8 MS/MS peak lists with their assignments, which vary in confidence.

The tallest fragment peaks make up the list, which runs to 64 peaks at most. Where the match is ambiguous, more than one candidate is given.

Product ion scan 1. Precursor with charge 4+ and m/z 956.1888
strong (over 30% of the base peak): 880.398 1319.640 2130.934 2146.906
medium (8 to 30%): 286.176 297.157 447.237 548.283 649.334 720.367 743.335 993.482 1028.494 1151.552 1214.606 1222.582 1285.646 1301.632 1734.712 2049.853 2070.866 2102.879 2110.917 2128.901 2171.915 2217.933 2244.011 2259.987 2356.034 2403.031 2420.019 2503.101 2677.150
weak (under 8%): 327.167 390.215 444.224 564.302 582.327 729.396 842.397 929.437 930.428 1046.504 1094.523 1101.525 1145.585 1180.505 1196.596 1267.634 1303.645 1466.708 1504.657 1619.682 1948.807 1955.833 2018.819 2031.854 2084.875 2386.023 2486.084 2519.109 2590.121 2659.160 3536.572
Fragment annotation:
  390.215 y3
  447.237 y4
  548.283 y5
  649.334 y6
  720.367 y7
  880.398 y8
  993.482 y9
  1094.523 y10
  1151.552 y11
  1222.582 y12
  1319.640 y13
  1466.708 y14
  1734.712 y16
  1948.807 y18
  2049.853 y19
  2146.906 y20
  2259.987 y21
  2420.019 y22
  2519.109 y23
  2590.121 y24
  2677.150 y25
  3536.572 y33
  286.176 b3
  582.327 b6
  729.396 b7
  1145.585 b11
  1303.645 b13
  2356.034 b22
  2503.101 b23
  1301.632 y13-H2O
  2031.854 y19-H2O
  2128.901 y20-H2O
  2659.160 y25-H2O
  1214.606 b12-H2O
  1285.646 b13-H2O
  2486.084 b23-NH3
  297.157 int. PAQ
  327.167 int. PAGT
  444.224 int. PAQF
Candidate: LATPAQFSETVSAVC[+57.0215]LPTVDDDFPAGTLC[+57.0215]ATTGWGK plus a calcium ion in place of two protons (+37.947 Da), site not determined - 90%

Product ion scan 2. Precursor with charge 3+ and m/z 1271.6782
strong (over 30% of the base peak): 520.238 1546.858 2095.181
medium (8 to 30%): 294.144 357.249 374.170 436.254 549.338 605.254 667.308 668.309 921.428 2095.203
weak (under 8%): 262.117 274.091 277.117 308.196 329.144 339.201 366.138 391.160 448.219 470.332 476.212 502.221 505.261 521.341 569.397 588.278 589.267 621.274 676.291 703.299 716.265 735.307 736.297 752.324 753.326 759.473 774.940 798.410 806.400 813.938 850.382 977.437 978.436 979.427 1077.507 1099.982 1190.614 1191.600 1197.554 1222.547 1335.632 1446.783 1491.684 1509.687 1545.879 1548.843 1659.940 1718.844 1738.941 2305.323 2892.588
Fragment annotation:
  357.249 y3
  470.332 y4
  569.397 y5
  1546.858 y14
  1659.940 y15
  2095.181 y19
  2305.323 y21
  2892.588 y27
  806.400 b8
  921.428 b9
  1718.844 b17
  676.291 b7-NH3
  1491.684 b15-NH3
  308.196 int. PLP
  339.201 int. QPL
  436.254 int. QPLP
  549.338 int. PPLQI
  588.278 int. PFGTGQ
Candidate: LSSSFGNLDPFGTGQPLPPLQIPQ[+0.9840]QSAQHSIVLPLK - 30%; LSSSFGNLDPFGTGQPLPPLQIPQQSAQ[+0.9840]HSIVLPLK - 30%; LSSSFGNLDPFGTGQPLPPLQIPQQ[+0.9840]SAQHSIVLPLK - 25%
The fragments leave the site open.

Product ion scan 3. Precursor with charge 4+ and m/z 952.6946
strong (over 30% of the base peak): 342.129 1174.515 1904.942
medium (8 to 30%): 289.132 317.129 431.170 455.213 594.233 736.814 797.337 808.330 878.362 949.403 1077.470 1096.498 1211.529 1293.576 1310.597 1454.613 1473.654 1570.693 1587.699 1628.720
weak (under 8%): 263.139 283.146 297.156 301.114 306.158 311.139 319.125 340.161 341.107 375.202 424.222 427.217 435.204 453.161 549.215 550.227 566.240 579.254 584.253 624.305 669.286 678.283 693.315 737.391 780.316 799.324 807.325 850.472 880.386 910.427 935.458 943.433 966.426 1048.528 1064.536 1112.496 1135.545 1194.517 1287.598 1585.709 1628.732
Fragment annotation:
  306.158 y2
  435.204 y3
  550.227 y4
  678.283 y5
  807.325 y6
  878.362 y7
  949.403 y8
  1077.470 y9
  1174.515 y10
  1287.598 y11
  1628.720 y14
  311.139 b2
  424.222 b3
  624.305 b5
  737.391 b6
  850.472 b7
  289.132 y2-NH3
  431.170 y7-NH3^2
  579.254 y10-NH3^2
  693.315 y12-NH3^2
  1048.528 b9-H2O
  283.146 a2
  297.156 int. PQA
  301.114 int. NDA
  340.161 int. PNQ
  342.129 int. PED
  427.217 int. LSEP
  455.213 int. PEDL
  808.330 y6 isotope
Candidate: YFLAELLSEPNQTENDALEPEDLPQAAEQDEMR picked at isotope +2 - 95%
Chemical formula: C163H249N41O62S; Calculated monoisotopic mass: 3804.7312 Da; Cleavages seen: 16 of 32

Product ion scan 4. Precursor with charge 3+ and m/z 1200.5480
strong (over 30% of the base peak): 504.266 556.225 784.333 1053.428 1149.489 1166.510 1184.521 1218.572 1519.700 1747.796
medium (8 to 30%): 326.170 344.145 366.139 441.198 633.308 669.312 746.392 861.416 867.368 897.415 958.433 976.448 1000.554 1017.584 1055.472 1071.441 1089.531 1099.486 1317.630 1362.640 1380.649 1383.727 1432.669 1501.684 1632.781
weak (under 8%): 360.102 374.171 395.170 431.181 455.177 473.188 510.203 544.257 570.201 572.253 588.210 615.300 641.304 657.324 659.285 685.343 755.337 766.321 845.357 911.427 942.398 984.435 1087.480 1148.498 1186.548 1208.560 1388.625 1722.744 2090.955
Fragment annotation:
  504.266 y4
  633.308 y5
  746.392 y6
  861.416 y7
  976.448 y8
  1089.531 y9
  1218.572 y10
  1317.630 y11
  1432.669 y12
  1519.700 y13
  1632.781 y14
  1747.796 y15
  2090.955 y18
  1208.560 y21^2
  942.398 b8
  1071.441 b9
  1184.521 b10
  1380.649 b12
  984.435 b17^2
  615.300 y5-H2O
  958.433 y8-H2O
  1501.684 y13-H2O
  395.170 b3-H2O
  510.203 b4-H2O
  867.368 b7-H2O
  1053.428 b9-H2O
  1166.510 b10-H2O
  1362.640 b12-H2O
  326.170 int. PVE
  344.145 int. VED
  360.102 int. EDD
  441.198 int. PVED
  473.188 int. EDDI
  556.225 int. PVEDD
  641.304 int. PWDGK[+57.0215]
  669.312 int. PVEDDI
Candidate: EPWDGK[+57.0215]DGELPVEDDIDLSDVELDDLEKDEL - 45%; EPWDGKD[+57.0215]GELPVEDDIDLSDVELDDLEKDEL - 20%; EPWD[+57.0215]GKDGELPVEDDIDLSDVELDDLEKDEL - 5%
The fragments leave the site open.

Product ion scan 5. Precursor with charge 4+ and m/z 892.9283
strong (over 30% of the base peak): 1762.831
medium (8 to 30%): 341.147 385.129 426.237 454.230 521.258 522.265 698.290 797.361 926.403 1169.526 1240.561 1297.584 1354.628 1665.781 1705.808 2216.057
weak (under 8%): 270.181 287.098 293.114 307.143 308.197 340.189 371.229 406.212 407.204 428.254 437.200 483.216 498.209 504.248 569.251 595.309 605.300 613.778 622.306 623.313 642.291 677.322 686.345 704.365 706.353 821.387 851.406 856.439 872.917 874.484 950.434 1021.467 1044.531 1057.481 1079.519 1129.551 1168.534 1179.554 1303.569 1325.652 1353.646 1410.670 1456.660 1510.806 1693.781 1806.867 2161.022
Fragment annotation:
  307.143 y2
  406.212 y3
  706.353 y5
  821.387 y6
  950.434 y7
  1021.467 y8
  1168.534 y9
  1665.781 y14
  1762.831 y15
  2216.057 y19
  385.129 b3
  498.209 b4
  569.251 b5
  698.290 b6
  797.361 b7
  926.403 b8
  1169.526 b10
  1240.561 b11
  1353.646 b12
  677.322 b12^2
  1693.781 b15
  1806.867 b16
  872.917 y15-H2O^2
  1325.652 a12
  308.197 int. LPP
  340.189 int. IPE
  341.147 int. PEN
  454.230 int. IPEN
  595.309 int. PPLTAD
Candidate: SHC[+57.0215]IAEVEKDAIPENLPPLTADFAEDK[+57.0215]DVC[+57.0215]K - 50%; SHC[+57.0215]IAEVEKDAIPENLPPLTADFAEDKD[+57.0215]VC[+57.0215]K - 20%
The fragments leave the site open.

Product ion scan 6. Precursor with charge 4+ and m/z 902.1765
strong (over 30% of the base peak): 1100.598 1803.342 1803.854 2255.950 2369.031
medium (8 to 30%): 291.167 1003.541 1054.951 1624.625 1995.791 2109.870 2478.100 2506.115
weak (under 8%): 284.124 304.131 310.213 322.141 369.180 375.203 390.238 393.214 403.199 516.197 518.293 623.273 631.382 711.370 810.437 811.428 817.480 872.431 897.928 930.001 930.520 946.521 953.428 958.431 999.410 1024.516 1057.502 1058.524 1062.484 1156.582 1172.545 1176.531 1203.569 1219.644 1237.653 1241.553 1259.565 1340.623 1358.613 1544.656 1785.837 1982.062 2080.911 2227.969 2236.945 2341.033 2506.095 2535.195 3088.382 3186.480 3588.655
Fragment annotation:
  291.167 y3
  390.238 y4
  518.293 y5
  631.382 y6
  817.480 y8
  946.521 y9
  1003.541 y10
  1100.598 y11
  1237.653 y12
  1982.062 y18
  2535.195 y24
  1062.484 y29^3
  322.141 b3
  1624.625 b15
  1995.791 b18
  2255.950 b20
  2369.031 b21
  2506.095 b22
  3088.382 b28
  1219.644 y12-H2O
  304.131 b3-H2O
  403.199 b4-H2O
  2227.969 a20
  2341.033 a21
  2478.100 a22
  897.928 precursor-NH3^4
  1803.342 precursor^2
  284.124 int. PGE
  1803.854 precursor^2 isotope
Candidate: YGTVWSDYVGGTQGDLEEIFLHPGESVIQVSGK with a potassium ion in place of a proton (+37.956 Da); the site is not settled - 40%

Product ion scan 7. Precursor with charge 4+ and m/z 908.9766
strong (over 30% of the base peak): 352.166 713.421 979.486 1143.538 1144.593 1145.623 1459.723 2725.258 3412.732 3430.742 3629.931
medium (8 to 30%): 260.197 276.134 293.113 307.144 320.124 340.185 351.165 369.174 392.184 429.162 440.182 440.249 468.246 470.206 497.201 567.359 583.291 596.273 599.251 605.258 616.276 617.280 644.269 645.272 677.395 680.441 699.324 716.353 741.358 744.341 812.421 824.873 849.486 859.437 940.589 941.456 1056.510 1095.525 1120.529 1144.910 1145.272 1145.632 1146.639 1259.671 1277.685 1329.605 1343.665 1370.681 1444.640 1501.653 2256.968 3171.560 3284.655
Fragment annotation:
  260.197 y2
  677.395 y6
  849.486 y8
  1145.632 y11
  1259.671 y12
  276.134 b2
  605.258 b5
  979.486 b8
  1459.723 b14-H2O
Candidate: [+57.0215]-FAAEEFKVPAATSAIITNDGIGINPAQTAGNVFLK - 35%

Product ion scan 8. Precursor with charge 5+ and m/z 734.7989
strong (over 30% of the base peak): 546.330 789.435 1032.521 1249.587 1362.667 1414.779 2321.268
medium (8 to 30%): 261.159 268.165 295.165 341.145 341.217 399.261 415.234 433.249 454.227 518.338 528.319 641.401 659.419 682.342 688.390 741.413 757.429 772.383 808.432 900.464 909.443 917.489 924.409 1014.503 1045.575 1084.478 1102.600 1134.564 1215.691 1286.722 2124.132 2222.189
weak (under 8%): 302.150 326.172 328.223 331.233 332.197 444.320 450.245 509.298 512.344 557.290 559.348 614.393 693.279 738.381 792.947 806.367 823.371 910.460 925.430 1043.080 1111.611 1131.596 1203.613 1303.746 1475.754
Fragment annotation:
  331.233 y3
  444.320 y4
  559.348 y5
  688.390 y6
  789.435 y7
  917.489 y8
  1032.521 y9
  1131.596 y10
  900.464 y8-NH3
  450.245 y8-H2O^2
  1014.503 y9-H2O
  557.290 y10-H2O^2
Candidate: [+57.0215]-HVTVIGGGLMGAGIAQVAAATGHTVVLVDQTEDILAK - 15%; HVTVIGGGLM[+57.0215]GAGIAQVAAATGHTVVLVDQTEDILAK - 15%
The fragments leave the site open.

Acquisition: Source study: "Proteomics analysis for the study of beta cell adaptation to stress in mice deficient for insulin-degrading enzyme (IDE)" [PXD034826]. Taxonomy: Mus musculus. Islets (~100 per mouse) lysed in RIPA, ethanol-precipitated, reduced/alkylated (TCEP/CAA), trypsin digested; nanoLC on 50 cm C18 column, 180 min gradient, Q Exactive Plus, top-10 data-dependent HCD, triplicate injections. The enzyme used for digestion was trypsin. Where isotope peaks gave a fragment's charge, it was converted to its singly charged m/z.